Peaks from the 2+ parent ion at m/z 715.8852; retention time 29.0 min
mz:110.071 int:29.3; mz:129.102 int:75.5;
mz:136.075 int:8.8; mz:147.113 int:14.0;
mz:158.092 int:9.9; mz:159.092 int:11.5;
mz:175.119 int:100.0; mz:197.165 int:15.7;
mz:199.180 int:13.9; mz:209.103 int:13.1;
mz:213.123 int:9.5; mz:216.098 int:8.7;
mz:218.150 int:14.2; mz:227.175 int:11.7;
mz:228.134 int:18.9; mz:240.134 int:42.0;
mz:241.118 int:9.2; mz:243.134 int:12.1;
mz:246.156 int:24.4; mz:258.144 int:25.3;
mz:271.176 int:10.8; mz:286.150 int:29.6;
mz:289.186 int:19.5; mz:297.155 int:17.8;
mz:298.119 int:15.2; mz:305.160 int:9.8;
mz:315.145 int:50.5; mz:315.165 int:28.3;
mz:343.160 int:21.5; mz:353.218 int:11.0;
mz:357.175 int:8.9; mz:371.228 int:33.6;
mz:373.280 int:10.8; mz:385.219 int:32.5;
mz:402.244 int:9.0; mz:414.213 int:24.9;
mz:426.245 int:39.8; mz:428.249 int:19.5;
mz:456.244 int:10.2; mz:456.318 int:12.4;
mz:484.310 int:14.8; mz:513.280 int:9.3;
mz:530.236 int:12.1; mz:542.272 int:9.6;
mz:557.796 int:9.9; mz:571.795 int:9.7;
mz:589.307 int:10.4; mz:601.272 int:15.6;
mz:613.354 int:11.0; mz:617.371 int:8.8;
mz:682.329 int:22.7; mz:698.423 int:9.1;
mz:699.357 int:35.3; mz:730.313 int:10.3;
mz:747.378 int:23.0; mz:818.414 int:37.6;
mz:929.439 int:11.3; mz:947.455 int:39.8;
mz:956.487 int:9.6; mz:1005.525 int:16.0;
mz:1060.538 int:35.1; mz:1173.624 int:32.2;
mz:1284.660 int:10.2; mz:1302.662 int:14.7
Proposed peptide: KELLEAGTYHAAK
Chance of being right: 0.99
Other candidates: none
PTMs: none
Calculated mass: 1429.7565 Da
Mass error: -0.5 ppm
Share of listed intensity explained: 47%
Cleavages seen: 11 of 12
Organism: Homo sapiens
Annotation: 110.07: imm H, 129.10: y1-H2O, 136.08: imm Y, 147.11: y1, 218.15: y2, 240.13: b2-H2O, 241.12: b2-NH3, 258.14: b2, 271.18: y3-H2O, 289.19: y3, 353.22: b3-H2O, 371.23: b3, 426.25: y4, 456.32: a4, 484.31: b4, 571.80: b10^2, 589.31: y5, 613.35: b5, 747.38: y7, 818.41: y8, 929.44: y9-H2O, 947.46: y9, 1005.53: b9, 1060.54: y10, 1173.62: y11, 1284.66: b12, 1302.66: y12

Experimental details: The origin of the sample is Homo sapiens. Conditions of this sample: clinical group: histologically normal; time: adult; material: testis; extract: basic reversed-phase peptide fractionation; method: basic reversed-phase fractionation, LTQ Orbitrap Elite; fraction: 02. The digest was prepared with trypsin. Fragmentation | HCD.